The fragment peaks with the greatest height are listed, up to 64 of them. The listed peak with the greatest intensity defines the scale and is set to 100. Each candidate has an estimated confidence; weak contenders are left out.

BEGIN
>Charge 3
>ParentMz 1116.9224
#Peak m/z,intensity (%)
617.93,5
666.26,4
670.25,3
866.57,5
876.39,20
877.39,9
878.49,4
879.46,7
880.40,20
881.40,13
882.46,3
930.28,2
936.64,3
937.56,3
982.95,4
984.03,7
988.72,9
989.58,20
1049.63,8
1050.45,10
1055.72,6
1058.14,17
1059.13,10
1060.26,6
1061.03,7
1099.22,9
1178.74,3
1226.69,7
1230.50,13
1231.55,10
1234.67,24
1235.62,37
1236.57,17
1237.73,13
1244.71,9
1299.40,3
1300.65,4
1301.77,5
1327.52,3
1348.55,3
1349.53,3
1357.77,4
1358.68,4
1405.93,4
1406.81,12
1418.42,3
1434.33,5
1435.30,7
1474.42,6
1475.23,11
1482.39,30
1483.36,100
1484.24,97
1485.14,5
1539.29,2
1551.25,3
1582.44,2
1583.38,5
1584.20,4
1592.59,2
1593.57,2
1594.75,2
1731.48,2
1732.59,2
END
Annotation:
  1483.36 y28++
  1235.62 b24++
  1234.67 y12
  880.40 y8
  1058.14 b20++
  881.40 y8 isotope
  1050.45 y10
  1244.71 y23++
  617.93 y12++
  1357.77 y25++
  1348.55 y13
  1349.53 y13 isotope
  936.64 b18++
  1178.74 b23++
  670.25 y6
  1593.57 y15 isotope
  1592.59 y15
Sequences that fit:
1. AIAQPGPILPSHLNSFIDENPSGLPIGEALDR[+10.0083] [90%]
Modifications: a heavy SILAC label on R32; Molecular formula: C143[13C]6H236N36[15N]4O47; Monoisotopic mass: 3347.7389 Da; Cleavages seen: 11 of 31; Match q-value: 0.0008; Protein: Probable helicase with zinc finger domain (HELZ, P42694); Taxon: Homo sapiens; Neutral mass: 3347.745 Da

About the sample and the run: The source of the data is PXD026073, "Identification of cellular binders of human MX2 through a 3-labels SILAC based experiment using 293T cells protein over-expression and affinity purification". Species: Homo sapiens. SILAC-labelled 293T cells transfected with tagged constructs; streptavidin affinity purification; pooled samples on SDS-PAGE, in-gel trypsin digestion; nanoLC C18 reversed phase, Orbitrap Velos Pro, data-dependent Top20 CID. The sample: strain: 293T; material: cell lysate; extract: streptavidin affinity purification. The peptides come from proteins digested with trypsin. Spectra from LTQ Orbitrap Velos. MS2 resolution: low (0.5 m/z tolerance).